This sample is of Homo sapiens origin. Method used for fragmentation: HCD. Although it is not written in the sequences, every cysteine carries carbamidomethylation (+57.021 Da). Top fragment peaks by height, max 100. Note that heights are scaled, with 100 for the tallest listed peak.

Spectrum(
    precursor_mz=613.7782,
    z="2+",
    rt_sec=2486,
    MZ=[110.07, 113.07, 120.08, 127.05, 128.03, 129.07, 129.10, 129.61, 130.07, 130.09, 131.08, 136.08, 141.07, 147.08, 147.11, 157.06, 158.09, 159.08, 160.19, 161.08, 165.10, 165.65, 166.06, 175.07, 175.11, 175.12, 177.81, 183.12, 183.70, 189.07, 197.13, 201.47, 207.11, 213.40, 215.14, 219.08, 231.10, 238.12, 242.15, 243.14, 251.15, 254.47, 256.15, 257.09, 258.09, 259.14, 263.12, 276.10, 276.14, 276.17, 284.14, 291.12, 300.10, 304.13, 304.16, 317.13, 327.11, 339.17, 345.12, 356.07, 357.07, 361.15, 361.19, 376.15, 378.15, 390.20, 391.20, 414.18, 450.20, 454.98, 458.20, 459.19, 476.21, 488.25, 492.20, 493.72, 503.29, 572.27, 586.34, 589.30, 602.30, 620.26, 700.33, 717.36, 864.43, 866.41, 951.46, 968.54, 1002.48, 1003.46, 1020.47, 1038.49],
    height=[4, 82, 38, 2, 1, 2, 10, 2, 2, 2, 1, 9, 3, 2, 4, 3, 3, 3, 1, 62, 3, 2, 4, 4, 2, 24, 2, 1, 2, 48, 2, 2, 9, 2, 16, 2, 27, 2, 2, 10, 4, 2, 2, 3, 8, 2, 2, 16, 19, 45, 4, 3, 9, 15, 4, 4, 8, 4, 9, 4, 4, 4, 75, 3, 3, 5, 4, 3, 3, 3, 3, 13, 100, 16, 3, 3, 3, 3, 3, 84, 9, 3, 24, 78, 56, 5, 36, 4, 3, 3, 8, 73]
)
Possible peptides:
- GMSSFQLN(deam)GER (0.99)
Modifications: deamidation on N8
Molecular formula: C50H79N15O19S
Precursor mass error: +1.7 ppm
Intensity explained: 66%
Backbone bonds with an ion: 9 of 10
Protein: Mitogen-activated protein kinase kinase kinase kinase 3 (MAP4K3, Q8IVH8)
Location: 494-504
Taxon: Homo sapiens
Neutral mass: 1225.542 Da
Marked peaks:
476.21	y4
589.30	y5
717.36	y6
361.19	y3
1038.49	y9
161.08	a2
864.43	y7
189.07	b2
120.08	imm F
951.46	y8
700.33	y6-NH3
175.12	y1
276.14	internal FQ
276.10	b3
459.19	y4-NH3
345.12	b4-H2O
258.09	b3-H2O
304.16	y2
175.07	internal SS
458.20	y4-H2O
492.20	b5-H2O
450.20	internal SSFQ
158.09	y1-NH3
157.06	internal SS-H2O
572.27	y5-NH3
242.15	internal QL
147.08	internal SS-CO
219.08	internal MS